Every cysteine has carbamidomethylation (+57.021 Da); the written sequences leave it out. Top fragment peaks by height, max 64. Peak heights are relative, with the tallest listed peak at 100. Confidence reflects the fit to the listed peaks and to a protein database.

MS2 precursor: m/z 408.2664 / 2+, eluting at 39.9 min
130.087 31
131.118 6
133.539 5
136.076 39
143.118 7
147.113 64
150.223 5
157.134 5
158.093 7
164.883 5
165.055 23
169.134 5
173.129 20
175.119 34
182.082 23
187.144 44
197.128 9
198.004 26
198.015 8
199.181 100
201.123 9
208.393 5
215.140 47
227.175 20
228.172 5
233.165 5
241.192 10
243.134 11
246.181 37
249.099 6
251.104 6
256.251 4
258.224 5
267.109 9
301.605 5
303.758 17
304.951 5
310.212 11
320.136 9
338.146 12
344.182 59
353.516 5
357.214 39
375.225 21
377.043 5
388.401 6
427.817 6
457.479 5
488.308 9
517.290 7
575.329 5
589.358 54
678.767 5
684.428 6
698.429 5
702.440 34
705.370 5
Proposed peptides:
1. ILTIEVK | 0.99
Elemental formula: C38H70N8O11
Theoretical neutral mass: 814.5164 Da
Mass error: +2.3 ppm
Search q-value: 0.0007
Precursor neutral mass: 814.518 Da
Assigned peaks:
- 199.181: a2
- 147.113: y1
- 344.182: internal TIE
- 589.358: y5
- 215.140: internal LT
- 187.144: internal LT-CO
- 357.214: y3-H2O
- 246.181: y2
- 702.440: y6
- 130.087: y1-NH3
- 375.225: y3
- 227.175: b2
- 310.212: b3-H2O
- 243.134: internal IE
- 197.128: internal LT-H2O
- 488.308: y4
- 684.428: y6-H2O
- 228.172: y2-H2O

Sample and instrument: The material is from Equus caballus. Recorded for this sample: material: dental pulp of cheek tooth; extract: guanidine hydrochloride extract. The peptides come from proteins digested with trypsin. Spectra were acquired on Q Exactive HF.